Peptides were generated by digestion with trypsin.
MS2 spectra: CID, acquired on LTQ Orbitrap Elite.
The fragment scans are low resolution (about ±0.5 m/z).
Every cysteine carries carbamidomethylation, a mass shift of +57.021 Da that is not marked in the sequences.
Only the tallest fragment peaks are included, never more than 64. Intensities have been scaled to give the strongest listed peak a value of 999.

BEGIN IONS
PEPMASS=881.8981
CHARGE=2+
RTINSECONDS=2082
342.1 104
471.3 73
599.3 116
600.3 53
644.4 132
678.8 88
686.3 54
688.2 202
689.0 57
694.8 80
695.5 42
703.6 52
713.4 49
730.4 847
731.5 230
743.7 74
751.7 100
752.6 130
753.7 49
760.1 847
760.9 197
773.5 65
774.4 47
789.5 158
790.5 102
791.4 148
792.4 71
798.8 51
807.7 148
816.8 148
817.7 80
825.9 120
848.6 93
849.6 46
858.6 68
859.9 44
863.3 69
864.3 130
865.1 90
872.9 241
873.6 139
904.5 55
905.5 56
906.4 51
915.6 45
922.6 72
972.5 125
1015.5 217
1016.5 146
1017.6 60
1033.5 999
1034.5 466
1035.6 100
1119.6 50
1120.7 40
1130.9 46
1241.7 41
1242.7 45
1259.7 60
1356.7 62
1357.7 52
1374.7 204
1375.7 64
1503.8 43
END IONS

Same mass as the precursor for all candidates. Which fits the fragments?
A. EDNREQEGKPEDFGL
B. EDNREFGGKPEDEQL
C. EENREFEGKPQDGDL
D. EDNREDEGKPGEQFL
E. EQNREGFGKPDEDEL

The answer is B. b and y ions matched: 5 for A, 19 for B, 7 for C, 7 for D and 5 for E.

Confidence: very strong
Fragment assignments: y(6) (730.4) | y(7) (858.6) | y(8) (915.6) | y(9) (972.5) | y(10) (1119.6) | y(13) 2+ (760.1) | b(5) (644.4) | b(6) (791.4) | b(8) (905.5) | b(9) (1033.5) | b(11) (1259.7) | b(12) (1374.7) | b(13) (1503.8) | b(13) 2+ (752.6) | y(6)-NH3 (713.4) | b(3)-NH3 (342.1) | b(6)-H2O (773.5) | b(9)-H2O (1015.5) | b(11)-H2O (1241.7) | b(11)-NH3 (1242.7) | b(12)-H2O (1356.7) | prec-H2O 2+ (872.9) | y(6) isotope (731.5) | b(6) isotope (792.4) | b(9) isotope (1034.5) | y(10) isotope (1120.7) | b(12) isotope (1375.7)